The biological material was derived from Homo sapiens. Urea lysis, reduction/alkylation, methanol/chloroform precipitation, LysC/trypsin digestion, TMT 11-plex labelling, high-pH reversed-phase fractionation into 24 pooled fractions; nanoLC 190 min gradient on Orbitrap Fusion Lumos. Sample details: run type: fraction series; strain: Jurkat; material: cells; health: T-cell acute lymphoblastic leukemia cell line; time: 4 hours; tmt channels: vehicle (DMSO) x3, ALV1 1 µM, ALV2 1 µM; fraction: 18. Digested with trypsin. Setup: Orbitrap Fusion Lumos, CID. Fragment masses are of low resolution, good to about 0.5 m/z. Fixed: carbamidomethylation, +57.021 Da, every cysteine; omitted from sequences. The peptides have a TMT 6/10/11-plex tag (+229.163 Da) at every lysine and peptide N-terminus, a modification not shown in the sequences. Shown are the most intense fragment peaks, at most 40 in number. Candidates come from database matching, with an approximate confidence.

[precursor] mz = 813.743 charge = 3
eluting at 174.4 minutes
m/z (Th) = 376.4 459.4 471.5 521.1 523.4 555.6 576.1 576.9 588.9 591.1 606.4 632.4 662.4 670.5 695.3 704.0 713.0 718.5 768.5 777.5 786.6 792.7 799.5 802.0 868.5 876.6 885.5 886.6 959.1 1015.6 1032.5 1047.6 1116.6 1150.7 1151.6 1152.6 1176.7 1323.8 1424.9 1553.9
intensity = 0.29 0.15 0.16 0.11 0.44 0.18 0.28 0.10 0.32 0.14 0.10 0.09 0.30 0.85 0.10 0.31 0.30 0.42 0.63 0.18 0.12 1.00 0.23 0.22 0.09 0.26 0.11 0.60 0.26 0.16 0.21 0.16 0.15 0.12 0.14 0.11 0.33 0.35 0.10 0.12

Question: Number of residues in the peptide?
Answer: Peptide length = 16 residues.

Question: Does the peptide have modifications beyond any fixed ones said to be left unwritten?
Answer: Yes, this peptide has oxidation on M15.

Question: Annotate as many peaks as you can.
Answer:
670.5,y3
768.5,b11-H2O 2+
886.6,y5
523.4,y2
718.5,b4
1323.8,b9
1176.7,b8
588.9,b8 2+
704.0,b10-H2O 2+
713.0,b10 2+
662.4,b9 2+
376.4,y1
876.6,b13-H2O 2+
959.1,b14 2+
799.5,y4
1032.5,b15 2+
777.5,b11 2+
1015.6,y6
1047.6,b7
1116.6,y7
1553.9,b11
885.5,b13 2+
1424.9,b10
868.5,y5-H2O
632.4,y8 2+

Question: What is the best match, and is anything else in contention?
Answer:
1. LEFVSNQEFTESEFM[Oxidation]K	99%